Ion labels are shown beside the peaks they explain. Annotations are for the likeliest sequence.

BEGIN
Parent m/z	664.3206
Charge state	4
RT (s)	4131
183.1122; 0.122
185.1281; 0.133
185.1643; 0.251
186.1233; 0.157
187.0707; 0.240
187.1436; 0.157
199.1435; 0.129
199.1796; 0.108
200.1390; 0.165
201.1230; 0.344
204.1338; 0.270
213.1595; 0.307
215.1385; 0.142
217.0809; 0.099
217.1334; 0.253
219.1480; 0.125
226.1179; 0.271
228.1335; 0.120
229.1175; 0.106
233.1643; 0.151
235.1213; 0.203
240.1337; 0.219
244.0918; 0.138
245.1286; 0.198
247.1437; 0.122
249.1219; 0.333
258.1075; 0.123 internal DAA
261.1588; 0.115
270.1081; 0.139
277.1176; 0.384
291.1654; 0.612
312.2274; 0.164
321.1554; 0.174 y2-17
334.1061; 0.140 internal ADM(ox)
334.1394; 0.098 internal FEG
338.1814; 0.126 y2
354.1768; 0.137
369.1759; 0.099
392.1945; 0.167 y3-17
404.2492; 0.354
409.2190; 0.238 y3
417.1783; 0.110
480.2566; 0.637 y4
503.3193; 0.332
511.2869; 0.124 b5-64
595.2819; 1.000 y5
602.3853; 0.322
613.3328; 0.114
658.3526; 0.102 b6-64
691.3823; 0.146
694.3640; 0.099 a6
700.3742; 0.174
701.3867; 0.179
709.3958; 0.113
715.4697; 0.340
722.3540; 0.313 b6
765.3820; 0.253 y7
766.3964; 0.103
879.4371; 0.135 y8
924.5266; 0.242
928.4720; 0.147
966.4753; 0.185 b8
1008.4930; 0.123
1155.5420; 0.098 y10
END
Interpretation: KIADM(ox)FPFFEGTVFENGIDAAYR
P(correct): 90%
Theoretical neutral mass: 2653.2523 Da
Precursor error: +0.4 ppm
Explained intensity: 30%
Bond coverage: 9 of 22
Precursor neutral mass: 2653.253 Da
Residues the ladder does not order: K1-F6, P7-F8, F9-V13, F14-E15, G17-I18, Y22-R23

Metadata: The digestion used trypsin. Ion dissociation was performed by HCD.